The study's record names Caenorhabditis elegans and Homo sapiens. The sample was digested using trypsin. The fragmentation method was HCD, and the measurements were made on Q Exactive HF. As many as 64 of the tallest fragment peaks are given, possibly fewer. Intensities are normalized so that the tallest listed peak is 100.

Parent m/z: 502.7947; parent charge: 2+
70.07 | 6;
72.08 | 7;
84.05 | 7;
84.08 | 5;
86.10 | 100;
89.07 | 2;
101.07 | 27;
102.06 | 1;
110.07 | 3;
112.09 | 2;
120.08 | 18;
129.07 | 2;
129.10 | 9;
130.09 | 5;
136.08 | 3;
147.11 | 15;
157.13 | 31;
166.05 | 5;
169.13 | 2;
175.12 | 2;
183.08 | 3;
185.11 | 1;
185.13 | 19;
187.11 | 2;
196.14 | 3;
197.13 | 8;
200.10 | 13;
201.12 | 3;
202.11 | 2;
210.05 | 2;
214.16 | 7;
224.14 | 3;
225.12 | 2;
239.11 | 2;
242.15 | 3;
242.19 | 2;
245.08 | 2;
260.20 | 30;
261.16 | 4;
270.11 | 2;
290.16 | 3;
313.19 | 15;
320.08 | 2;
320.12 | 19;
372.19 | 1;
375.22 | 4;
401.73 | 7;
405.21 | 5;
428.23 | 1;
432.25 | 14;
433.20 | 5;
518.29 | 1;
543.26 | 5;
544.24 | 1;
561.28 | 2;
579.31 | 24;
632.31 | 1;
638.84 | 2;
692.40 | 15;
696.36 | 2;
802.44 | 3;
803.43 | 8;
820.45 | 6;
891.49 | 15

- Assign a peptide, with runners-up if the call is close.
  IAQIFGDLK - confident, 99%

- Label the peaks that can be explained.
  Imm-Q-NH3 (84.05); Imm-K-NH3 (84.08); Imm-L/I (86.10); Imm-Q (101.07); Imm-F (120.08); y1-H2O (129.10); y1-NH3 (130.09); y1 (147.11); a2 (157.13); b2 (185.13); internal AQ (200.10); internal QI-CO (214.16); internal QI (242.15); y2-H2O (242.19); y2 (260.20); internal IF (261.16); y5^2 (290.16); b3 (313.19); internal FGD (320.12); y3 (375.22); y7-H2O^2 (401.73); y4 (432.25); y5 (579.31); y6 (692.40); y7-NH3 (803.43); y7 (820.45); y8 (891.49)

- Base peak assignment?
  m/z 86.10 is due to Imm-L/I, that is, the immonium ion of leucine or isoleucine.

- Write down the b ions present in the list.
  b2 and b3.

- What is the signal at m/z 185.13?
  It is b2 at m/z 185.13: the first 2 residues (IA), charge 1+.